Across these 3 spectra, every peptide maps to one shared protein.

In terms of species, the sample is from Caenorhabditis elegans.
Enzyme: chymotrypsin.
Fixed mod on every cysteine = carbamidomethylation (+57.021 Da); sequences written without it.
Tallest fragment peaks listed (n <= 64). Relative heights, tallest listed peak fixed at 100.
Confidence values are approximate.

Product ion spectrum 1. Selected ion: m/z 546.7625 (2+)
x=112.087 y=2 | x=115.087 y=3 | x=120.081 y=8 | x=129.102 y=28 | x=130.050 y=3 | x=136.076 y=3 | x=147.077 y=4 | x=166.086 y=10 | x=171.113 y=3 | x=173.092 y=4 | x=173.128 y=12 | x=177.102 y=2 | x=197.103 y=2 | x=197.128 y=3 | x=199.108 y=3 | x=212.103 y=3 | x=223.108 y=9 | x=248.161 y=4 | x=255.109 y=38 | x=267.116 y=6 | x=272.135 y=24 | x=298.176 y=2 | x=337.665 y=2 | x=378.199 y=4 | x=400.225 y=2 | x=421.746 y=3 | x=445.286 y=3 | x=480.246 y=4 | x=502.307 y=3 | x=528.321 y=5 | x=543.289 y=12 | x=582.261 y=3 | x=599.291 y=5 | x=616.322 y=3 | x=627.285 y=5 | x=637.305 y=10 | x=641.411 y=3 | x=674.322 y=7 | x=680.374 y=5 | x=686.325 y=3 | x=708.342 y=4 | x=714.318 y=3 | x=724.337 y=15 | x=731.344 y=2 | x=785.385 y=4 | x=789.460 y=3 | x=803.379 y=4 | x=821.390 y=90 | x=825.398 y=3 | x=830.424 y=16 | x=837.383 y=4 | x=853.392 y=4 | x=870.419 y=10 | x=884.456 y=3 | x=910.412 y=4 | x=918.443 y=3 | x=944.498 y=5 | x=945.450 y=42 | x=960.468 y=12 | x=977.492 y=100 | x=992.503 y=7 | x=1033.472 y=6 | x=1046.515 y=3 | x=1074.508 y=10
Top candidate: DRPSGNSRGF
How sure: secure
Peak annotations:
977.492: y9
821.390: y8
255.109: b2-NH3
272.135: b2
724.337: y7
960.468: y9-NH3
166.086: y1
637.305: y6
870.419: b8
223.108: y2
120.081: immonium F
599.291: a6
627.285: b6
853.392: b8-NH3
480.246: y9-H2O^2+
910.412: b9-NH3
803.379: y8-H2O
714.318: b7
686.325: a7
112.087: immonium R-NH3

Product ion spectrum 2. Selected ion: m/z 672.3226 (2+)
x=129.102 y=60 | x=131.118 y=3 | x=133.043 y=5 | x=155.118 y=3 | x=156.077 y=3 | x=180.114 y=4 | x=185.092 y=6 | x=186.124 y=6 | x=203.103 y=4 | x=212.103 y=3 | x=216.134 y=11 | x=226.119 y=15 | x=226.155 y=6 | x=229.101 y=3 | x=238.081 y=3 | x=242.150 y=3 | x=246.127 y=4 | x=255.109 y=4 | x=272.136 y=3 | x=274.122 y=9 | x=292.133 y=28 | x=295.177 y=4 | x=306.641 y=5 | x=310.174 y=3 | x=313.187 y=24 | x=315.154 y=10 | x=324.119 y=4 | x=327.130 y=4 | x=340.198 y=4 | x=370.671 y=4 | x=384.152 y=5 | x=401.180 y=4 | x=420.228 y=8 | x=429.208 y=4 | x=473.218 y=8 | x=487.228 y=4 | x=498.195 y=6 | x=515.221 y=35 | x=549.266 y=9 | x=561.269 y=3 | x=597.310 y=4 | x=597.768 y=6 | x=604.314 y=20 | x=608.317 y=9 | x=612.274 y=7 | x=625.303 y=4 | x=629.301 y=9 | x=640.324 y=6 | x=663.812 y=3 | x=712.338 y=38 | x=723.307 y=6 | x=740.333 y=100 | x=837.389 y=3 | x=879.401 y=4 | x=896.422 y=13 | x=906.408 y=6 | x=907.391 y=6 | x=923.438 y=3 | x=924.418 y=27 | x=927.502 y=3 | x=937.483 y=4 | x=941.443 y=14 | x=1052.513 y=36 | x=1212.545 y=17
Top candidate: DRENPQPSKCL
How sure: secure
Peak annotations:
740.333: b6
712.338: a6
1052.513: b9
515.221: b4
292.133: y2
924.418: b8
313.187: int. PSK
604.314: y5
1212.545: b10
226.119: int. PQ
896.422: a8
216.134: int. SK
274.122: y2-H2O
473.218: int. PSKC
420.228: y3
612.274: b5
597.768: b10-H2O^2+
906.408: b8-H2O
907.391: b8-NH3
723.307: b6-NH3
498.195: b4-NH3
185.092: int. PS
133.043: immonium C(cam)
306.641: b5^2+
384.152: b3-NH3
295.177: int. PSK-H2O
401.180: b3
487.228: a4
370.671: b6^2+
255.109: b2-NH3
837.389: b7
272.136: b2
212.103: int. NP
663.812: prec-NH3^2+

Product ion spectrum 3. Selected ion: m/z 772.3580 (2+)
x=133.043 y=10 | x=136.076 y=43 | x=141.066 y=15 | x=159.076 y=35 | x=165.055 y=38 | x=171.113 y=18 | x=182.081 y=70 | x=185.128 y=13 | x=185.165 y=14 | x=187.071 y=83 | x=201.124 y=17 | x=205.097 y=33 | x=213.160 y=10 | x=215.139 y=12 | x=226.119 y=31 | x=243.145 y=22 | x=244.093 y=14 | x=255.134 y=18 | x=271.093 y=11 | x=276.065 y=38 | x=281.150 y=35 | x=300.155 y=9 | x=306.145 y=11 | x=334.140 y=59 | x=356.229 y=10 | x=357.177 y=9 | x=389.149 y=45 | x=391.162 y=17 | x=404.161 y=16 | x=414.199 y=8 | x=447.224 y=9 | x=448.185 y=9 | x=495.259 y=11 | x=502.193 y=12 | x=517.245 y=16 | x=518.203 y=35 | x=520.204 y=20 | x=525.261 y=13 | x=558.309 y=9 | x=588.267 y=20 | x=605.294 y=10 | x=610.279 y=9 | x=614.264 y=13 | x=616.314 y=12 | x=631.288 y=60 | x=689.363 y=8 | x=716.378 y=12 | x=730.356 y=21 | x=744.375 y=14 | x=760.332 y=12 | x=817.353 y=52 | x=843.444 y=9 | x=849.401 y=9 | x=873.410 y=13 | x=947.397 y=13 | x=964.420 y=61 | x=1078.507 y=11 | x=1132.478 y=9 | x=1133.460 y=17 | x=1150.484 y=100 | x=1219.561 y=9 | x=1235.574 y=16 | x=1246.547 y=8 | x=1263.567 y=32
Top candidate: GEFGEINKCDLVY
How sure: secure
Peak annotations:
1150.484: b10
187.071: b2
182.081: y1
334.140: b3
389.149: int. CDL
136.076: immonium Y
281.150: y2
518.203: int. NKCD
159.076: a2
1263.567: b11
520.204: b5
1133.460: b10-NH3
391.162: b4
404.161: int. KCD
517.245: int. KCDL
1235.574: a11
502.193: b5-H2O
306.145: a3
356.229: int. INK
133.043: immonium C(cam)
300.155: int. GEI
357.177: int. EIN
1132.478: b10-H2O
447.224: int. FGEI
414.199: int. GEIN
1246.547: b11-NH3

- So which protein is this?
  RRM domain-containing protein (rsp-8, Q9XTZ2).

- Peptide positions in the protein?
  DRENPQPSKCL (68-78), GEFGEINKCDLVY (97-109), DRPSGNSRGF (110-119).

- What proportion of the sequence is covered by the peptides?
  Covered: 34 of 309 residues = 11%.